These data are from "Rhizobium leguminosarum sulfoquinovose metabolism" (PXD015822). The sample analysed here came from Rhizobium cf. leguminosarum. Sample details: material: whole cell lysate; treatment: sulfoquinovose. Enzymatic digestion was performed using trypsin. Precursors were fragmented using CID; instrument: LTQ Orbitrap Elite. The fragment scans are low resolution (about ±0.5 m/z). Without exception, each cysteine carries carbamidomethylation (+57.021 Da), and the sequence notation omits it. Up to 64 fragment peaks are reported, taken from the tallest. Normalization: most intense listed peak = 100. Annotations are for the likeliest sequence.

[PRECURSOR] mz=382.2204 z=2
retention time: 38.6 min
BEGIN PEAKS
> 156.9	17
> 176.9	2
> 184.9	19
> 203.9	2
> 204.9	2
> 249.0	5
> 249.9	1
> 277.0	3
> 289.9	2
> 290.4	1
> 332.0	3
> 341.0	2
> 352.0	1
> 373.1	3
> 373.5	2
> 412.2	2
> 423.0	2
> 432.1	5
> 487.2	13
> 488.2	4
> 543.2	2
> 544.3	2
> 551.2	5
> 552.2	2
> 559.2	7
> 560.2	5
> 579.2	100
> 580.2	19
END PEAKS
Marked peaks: 432.1 (y4+), 579.2 (y5+ +F), 184.9 (b2+ +AI), 332.0 (b3+ +F), 560.2 (b5+ +LD), 156.9 (a2+), 373.1 (parent-H2O++), 580.2 (y5+ isotope)
Leading candidate: AIFLDGK (prob. 0.95)
Formula: C36H58N8O10
Calculated monoisotopic mass: 762.4276 Da
Precursor error: -1.8 ppm
Share of listed intensity explained: 73%
Backbone bonds with an ion: 3 of 6
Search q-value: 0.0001